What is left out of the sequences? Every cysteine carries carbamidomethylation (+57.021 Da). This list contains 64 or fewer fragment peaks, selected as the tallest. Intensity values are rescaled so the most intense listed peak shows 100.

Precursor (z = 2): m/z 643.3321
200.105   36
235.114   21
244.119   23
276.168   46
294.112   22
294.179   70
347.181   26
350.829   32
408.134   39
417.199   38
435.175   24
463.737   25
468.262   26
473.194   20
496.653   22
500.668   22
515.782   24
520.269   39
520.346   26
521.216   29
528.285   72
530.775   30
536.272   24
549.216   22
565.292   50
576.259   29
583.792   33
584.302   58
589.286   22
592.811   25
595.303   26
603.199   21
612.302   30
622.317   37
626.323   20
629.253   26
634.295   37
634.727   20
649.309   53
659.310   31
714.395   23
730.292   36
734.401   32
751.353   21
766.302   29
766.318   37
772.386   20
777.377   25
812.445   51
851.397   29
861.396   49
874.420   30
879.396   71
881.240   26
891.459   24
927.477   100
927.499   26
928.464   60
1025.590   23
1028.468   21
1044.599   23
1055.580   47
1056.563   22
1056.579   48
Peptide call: TEKDYEILFK [very high, 99%]
PTMs: none; Precursor mass error: -8.2 ppm; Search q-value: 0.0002; Neutral mass: 1284.650 Da; Order not fixed by the main ion series: Y5-E6, F9-K10
Labelled peaks:
294.179 y_2
520.346 y_4
812.445 y_6
927.477 y_7
1055.580 y_8
528.285 y_8^2+
592.811 y_9^2+
766.318 b_6
879.396 b_7
276.168 y_2-H2O
583.792 y_9-H2O^2+
584.302 y_9-NH3^2+
861.396 b_7-H2O
408.134 int DYE
521.216 int DYEI
1056.579 y_8 isotope

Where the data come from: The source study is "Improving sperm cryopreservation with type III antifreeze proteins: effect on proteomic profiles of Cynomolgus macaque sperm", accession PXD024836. Experimental condition: organism: Macaca fascicularis; material: sperm. Cleaved with trypsin. MS/MS acquired on timsTOF Pro.